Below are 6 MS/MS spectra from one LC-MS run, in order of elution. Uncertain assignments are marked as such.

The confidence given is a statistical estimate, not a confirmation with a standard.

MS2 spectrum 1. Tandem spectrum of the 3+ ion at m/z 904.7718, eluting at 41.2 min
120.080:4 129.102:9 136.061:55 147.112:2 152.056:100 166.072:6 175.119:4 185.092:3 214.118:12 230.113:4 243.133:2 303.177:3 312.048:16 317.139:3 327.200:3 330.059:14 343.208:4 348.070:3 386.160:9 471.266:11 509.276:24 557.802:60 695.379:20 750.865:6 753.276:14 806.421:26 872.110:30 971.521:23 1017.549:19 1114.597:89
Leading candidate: RC[Carbamidomethyl]S[Phospho]SSLPPIQAPSHPPPQPPTQPR
How sure: 0.60
Not ruled out: RC[Carbamidomethyl]SS[Phospho]SLPPIQAPSHPPPQPPTQPR, 0.20; RC[Carbamidomethyl]SSS[Phospho]LPPIQAPSHPPPQPPTQPR, 0.10
Ions assigned, taking the likeliest candidate:
mz,ion
175.119,y1
185.092,int PS
230.113,int TQ
317.139,b2
386.160,b3-H3PO4
509.276,y9++
557.802,y10++
695.379,y6
750.865,b14-H3PO4++
753.276,b6-H2O
806.421,y7-NH3
872.110,precursor-H3PO4+++
971.521,y18++
1017.549,y9
1114.597,y10

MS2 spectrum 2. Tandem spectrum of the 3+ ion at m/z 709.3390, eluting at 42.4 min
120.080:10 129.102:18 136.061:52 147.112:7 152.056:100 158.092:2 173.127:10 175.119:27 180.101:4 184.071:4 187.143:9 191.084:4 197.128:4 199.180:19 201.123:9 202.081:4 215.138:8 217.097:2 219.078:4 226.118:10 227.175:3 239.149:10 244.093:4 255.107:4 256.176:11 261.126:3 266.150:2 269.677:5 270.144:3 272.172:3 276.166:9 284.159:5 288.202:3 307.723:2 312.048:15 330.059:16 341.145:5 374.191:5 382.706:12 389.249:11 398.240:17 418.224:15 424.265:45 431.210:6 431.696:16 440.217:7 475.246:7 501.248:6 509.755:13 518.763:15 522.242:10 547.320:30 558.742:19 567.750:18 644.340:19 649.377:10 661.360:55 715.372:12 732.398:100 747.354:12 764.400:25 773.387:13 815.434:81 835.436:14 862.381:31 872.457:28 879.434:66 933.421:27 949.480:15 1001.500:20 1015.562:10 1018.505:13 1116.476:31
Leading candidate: VRVS[Phospho]PQDANSLM[Oxidation]ANGTLTR
How sure: 0.99
Ions assigned:
mz,ion
120.080,b2-NH3++
158.092,y1-NH3
173.127,int SL-CO
175.119,y1
184.071,int NS-H2O
187.143,int TL-CO
191.084,int M[Oxidation]A-CO
197.128,int TL-H2O
201.123,int SL
202.081,int NS
215.138,int TL
219.078,int M[Oxidation]A
226.118,int PQ
239.149,b2-NH3
244.093,int QD
256.176,b2
261.126,int LM[Oxidation]
276.166,y2
341.145,int PQD
382.706,b7-H3PO4++
389.249,y3
418.224,b8-H3PO4++
424.265,b4-H3PO4
431.696,b7++
440.217,y8++
475.246,b9-H3PO4++
518.763,b10-H3PO4++
522.242,b4
547.320,y5
558.742,b10-H2O++
567.750,b10++
644.340,y6-NH3
649.377,b6-H3PO4
661.360,y6
715.372,y7-NH3
732.398,y7
747.354,b6
764.400,b7-H3PO4
815.434,y8-CH4SO
835.436,b8-H3PO4
862.381,b7
879.434,y8
933.421,b8
949.480,b9-H3PO4
1116.476,b10-H2O

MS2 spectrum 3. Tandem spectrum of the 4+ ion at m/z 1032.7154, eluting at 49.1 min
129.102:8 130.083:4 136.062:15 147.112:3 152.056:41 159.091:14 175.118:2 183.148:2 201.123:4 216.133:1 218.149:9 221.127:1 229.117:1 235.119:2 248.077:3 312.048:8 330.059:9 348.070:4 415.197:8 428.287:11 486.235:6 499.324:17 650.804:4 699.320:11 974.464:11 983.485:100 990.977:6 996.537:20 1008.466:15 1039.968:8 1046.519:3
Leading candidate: DLWASKS[Phospho]DNEETLGRPAQPPNAGESPHS[Phospho]PGVEDAPIAK
How sure: 0.25
Not ruled out: DLWAS[Phospho]KSDNEETLGRPAQPPNAGESPHS[Phospho]PGVEDAPIAK, 0.20; DLWASKS[Phospho]DNEETLGRPAQPPNAGES[Phospho]PHSPGVEDAPIAK, 0.15; DLWAS[Phospho]KSDNEETLGRPAQPPNAGES[Phospho]PHSPGVEDAPIAK, 0.10
Ions assigned, taking the likeliest candidate:
mz,ion
129.102,y1-H2O
147.112,y1
159.091,immonium W
201.123,a2
218.149,y2
229.117,b2
415.197,b3
428.287,y4
486.235,b4
499.324,y5
650.804,y12++
699.320,y13++
990.977,b18-H3PO4++
996.537,y10
1039.968,b18++

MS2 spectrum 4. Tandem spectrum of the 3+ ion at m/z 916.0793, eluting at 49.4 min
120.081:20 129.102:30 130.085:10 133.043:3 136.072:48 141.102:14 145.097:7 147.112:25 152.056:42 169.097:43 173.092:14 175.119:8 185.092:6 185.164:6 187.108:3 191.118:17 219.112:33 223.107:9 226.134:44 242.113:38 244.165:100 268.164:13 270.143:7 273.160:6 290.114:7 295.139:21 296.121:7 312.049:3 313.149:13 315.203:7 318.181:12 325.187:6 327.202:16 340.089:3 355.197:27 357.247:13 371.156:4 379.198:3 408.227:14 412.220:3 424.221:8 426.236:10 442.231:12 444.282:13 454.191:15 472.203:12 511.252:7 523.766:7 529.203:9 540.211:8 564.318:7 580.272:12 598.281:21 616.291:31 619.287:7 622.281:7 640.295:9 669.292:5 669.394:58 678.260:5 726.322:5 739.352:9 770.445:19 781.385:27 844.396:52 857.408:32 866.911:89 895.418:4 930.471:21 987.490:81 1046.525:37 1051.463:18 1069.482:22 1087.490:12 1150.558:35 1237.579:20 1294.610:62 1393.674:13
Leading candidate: TAS[Phospho]ISSSPSEGTPAVGSYGC[Carbamidomethyl]TPQSLPK
How sure: 0.70
Not ruled out: TASISSS[Phospho]PSEGTPAVGSYGC[Carbamidomethyl]TPQSLPK, 0.15
Ions assigned, taking the likeliest candidate:
mz,ion
129.102,y1-H2O
130.085,y1-NH3
133.043,immonium C(cam)
141.102,int PA-CO
145.097,a2
147.112,y1
169.097,int PA
173.092,b2
185.092,int SP
242.113,b3-H3PO4
244.165,y2
268.164,int PAV
270.143,int TPA
295.139,int PQS-H2O
313.149,int PQS
325.187,int PAVG
340.089,b3
355.197,b4-H3PO4
357.247,y3
371.156,int PSEG
412.220,int PAVGS
426.236,int PQSL
442.231,b5-H3PO4
444.282,y4
472.203,int PSEGT
540.211,b5
616.291,b7-H3PO4
619.287,y11++
669.394,y6
770.445,y7
781.385,y15++
930.471,y8
987.490,y9
1087.490,b12-H3PO4
1150.558,y10
1237.579,y11
1294.610,y12
1393.674,y13

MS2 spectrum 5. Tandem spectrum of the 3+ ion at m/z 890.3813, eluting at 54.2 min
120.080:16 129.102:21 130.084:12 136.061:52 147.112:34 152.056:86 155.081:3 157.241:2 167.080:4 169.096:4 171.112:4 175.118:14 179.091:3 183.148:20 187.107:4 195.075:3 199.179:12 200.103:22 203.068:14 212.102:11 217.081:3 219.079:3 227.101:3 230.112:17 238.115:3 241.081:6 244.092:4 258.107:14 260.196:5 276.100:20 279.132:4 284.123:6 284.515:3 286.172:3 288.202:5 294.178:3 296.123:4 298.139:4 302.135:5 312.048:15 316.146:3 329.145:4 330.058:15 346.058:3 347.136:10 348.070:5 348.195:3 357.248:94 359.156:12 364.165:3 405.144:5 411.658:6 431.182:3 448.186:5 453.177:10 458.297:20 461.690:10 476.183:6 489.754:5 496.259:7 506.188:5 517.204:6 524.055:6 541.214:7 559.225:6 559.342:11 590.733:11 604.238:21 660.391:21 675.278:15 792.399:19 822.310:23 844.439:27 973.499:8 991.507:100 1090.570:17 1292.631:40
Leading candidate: AQM[Oxidation]QEAM[Oxidation]TQEVSDVFS[Phospho]DTTTPIK
How sure: 0.99
Ions assigned:
mz,ion
120.080,immonium F
129.102,y1-H2O
130.084,y1-NH3
147.112,y1
169.096,int VS-H2O
187.107,int VS
200.103,b2
212.102,int TQ-H2O
217.081,int DT
219.079,int AM[Oxidation]
230.112,int TQ
258.107,int QE
260.196,y2
276.100,int QM[Oxidation]
284.123,int VSD-H2O
302.135,int VSD
329.145,int QEA
347.136,b3
357.248,y3
359.156,int TQE
405.144,int M[Oxidation]QE
448.186,int AM[Oxidation]TQ
458.297,y4
496.259,y9-H3PO4++
506.188,int M[Oxidation]TQE
559.342,y5
604.238,b5
660.391,y6
675.278,b6
822.310,b7
844.439,y8-H3PO4
991.507,y9-H3PO4
1090.570,y10-H3PO4
1292.631,y12-H3PO4

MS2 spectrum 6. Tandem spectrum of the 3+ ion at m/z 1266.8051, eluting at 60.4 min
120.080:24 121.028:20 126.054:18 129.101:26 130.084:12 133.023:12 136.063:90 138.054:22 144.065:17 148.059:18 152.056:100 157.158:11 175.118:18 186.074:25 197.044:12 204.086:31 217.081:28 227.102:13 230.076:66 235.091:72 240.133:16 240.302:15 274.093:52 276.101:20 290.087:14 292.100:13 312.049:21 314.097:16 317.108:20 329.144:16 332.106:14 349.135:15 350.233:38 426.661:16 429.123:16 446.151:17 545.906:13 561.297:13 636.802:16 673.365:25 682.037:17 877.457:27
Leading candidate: KVNM[Oxidation]ALGFS[Phospho]DFDLSEGDDDDHDGDDAENDVDNSE
How sure: 0.40
Not ruled out: KVNM[Oxidation]ALGFSDFDLS[Phospho]EGDDDDHDGDDAENDVDNSE, 0.20
Ions assigned, taking the likeliest candidate:
mz,ion
120.080,immonium F
148.059,y1
217.081,y2-H2O
235.091,y2
317.108,int DNS
329.144,int NDV
332.106,y3-NH3
349.135,y3
446.151,y4-H2O
673.365,b6
877.457,b8

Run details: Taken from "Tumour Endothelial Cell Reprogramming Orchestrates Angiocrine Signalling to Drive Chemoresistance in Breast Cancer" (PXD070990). Organism of origin: Mus musculus. Cells lysed in 8 M urea, reduced, alkylated, trypsin-bead digested, C18 desalted; phosphopeptides enriched with TiO2; label-free LC-MS/MS on Q Exactive, Mascot search, Pescal quantification. The sample: strain: MMTV-PyMT tumour-derived cancer cells; material: cultured tumour epithelial cells; time: 2 days; extract: phosphopeptides (TiO2 enrichment). Digest: trypsin. Instrument | Q Exactive.